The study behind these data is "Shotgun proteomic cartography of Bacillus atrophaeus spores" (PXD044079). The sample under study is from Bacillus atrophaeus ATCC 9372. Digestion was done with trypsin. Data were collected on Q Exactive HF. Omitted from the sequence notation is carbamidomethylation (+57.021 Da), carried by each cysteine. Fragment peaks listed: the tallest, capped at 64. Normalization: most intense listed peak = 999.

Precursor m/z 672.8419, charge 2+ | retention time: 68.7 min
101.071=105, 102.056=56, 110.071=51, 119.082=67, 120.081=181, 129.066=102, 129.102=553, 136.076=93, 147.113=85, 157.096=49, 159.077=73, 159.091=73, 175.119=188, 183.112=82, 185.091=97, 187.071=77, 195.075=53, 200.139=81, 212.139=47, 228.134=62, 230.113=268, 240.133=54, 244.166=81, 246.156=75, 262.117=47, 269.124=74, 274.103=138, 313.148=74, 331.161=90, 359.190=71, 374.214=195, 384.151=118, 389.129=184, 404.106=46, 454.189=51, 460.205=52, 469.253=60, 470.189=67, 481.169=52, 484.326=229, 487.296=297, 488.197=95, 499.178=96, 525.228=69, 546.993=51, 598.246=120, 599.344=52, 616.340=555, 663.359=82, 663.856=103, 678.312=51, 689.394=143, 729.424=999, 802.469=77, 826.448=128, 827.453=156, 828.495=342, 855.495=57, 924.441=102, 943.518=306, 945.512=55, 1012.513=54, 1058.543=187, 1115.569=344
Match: GATGDDVIELQAR (0.99)
PTMs: none; Theoretical neutral mass: 1343.6681 Da; Error: +0.8 ppm; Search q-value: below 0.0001; Species: Bacillus atrophaeus
Fragment ions: {"175.12": "y1 +R", "246.16": "y2 +A", "374.21": "y3 +Q", "487.30": "y4 +L", "616.34": "y5 +E", "729.42": "y6 +I", "828.50": "y7 +V", "943.52": "y8 +D", "1058.54": "y9 +D", "1115.57": "y10 +G", "129.07": "b2 +GA", "230.11": "b3 +T", "269.12": "b4-H2O", "384.15": "b5-H2O", "499.18": "b6-H2O", "598.25": "b7-H2O", "101.07": "a2", "159.08": "internal TG", "274.10": "internal TGD", "389.13": "internal TGDD", "102.06": "E immonium"}